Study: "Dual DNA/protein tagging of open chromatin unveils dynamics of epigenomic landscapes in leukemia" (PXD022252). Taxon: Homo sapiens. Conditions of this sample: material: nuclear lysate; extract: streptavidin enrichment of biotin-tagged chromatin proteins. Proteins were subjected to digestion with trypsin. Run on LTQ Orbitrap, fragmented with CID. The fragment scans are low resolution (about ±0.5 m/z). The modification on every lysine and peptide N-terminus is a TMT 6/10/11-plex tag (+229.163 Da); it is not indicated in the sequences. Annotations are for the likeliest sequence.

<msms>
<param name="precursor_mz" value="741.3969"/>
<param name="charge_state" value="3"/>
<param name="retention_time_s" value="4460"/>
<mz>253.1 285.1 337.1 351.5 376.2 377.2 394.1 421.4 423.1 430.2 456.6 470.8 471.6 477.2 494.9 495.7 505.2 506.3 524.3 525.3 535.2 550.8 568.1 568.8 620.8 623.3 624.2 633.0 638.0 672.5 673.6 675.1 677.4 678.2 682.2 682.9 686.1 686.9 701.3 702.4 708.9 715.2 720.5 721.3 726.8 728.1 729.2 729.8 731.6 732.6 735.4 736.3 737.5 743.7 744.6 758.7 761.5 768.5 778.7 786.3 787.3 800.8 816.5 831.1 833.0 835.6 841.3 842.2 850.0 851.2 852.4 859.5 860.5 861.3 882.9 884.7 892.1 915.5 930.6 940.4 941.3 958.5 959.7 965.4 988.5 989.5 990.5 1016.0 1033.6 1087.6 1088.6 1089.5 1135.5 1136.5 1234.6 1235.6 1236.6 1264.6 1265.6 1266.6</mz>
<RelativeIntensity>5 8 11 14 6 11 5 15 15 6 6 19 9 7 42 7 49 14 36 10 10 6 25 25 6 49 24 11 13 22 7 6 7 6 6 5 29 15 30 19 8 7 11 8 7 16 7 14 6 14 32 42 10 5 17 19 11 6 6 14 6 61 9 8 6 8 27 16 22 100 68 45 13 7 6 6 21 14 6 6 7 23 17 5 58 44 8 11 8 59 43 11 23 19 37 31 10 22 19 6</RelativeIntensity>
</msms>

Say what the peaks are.
y3 +FTR	423.1
y4 +T	524.3
y5 +V	623.3
y6 +L	736.3
y7 +D	851.2
y8 +H	988.5
y8 2+	494.9
y9 +F	1135.5
y9 2+	568.1
y10 +E	1264.6
y10 2+	633.0
y11 2+ +V	682.2
y13 2+ +GT	761.5
b1 +F	377.2
b2 +Q	505.2
b4 +PV	701.3
b7 +GTV	958.5
b8 +E	1087.6
b9 +F	1234.6
b11 2+ +HD	743.7
b12 2+ +L	800.8
b13 2+ +V	850.0
b7-H2O	940.4
b10-H2O 2+	677.4
a2	477.2
y15 2+ or b6	859.5
p-H2O 3+	735.4
b2 isotope	506.3
y4 isotope	525.3
y5 isotope	624.2
y8 isotope	989.5
b8 isotope	1088.6
y9 isotope	1136.5
b9 isotope	1235.6
y10 isotope	1265.6

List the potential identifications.
1. FQPVGTVEFHDLVTFTR	0.99

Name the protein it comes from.
Immunoglobulin superfamily member 3 (IGSF3, O75054), residues 584 to 600.